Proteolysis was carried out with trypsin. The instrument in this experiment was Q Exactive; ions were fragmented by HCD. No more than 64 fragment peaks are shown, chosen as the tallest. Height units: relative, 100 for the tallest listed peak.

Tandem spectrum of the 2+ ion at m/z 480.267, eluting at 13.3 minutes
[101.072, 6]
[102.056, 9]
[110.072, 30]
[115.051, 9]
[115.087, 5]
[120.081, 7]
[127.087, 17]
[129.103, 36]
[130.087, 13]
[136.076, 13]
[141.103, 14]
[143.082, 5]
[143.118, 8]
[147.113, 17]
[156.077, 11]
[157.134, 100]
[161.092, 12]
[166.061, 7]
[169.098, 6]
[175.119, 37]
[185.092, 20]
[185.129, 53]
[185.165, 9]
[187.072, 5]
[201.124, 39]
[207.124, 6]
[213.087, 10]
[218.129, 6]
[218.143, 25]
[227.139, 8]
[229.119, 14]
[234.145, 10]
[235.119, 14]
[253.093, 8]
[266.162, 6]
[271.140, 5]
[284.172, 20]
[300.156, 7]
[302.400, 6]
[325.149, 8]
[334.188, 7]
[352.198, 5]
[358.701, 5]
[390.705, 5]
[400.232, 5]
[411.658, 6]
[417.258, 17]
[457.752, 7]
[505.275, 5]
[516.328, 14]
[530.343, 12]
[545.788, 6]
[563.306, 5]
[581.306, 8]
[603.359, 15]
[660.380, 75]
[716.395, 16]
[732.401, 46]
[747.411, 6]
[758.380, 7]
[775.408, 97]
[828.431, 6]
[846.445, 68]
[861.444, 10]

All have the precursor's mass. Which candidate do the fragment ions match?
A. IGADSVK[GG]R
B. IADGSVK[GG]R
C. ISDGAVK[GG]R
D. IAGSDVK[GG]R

B = IADGSVK[GG]R. For the b and y ions, the match counts are 5 for A, 9 for B, 5 for C and 6 for D.

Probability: 0.99
Assigned peaks: [(157.134, "a2"), (175.119, "y1"), (185.129, "b2"), (187.072, "int(AD)"), (300.156, "b3"), (400.232, "y2-17"), (417.258, "y2"), (516.328, "y3"), (603.359, "y4"), (660.380, "y5"), (758.380, "y6-17"), (775.408, "y6"), (828.431, "y7-18"), (846.445, "y7")]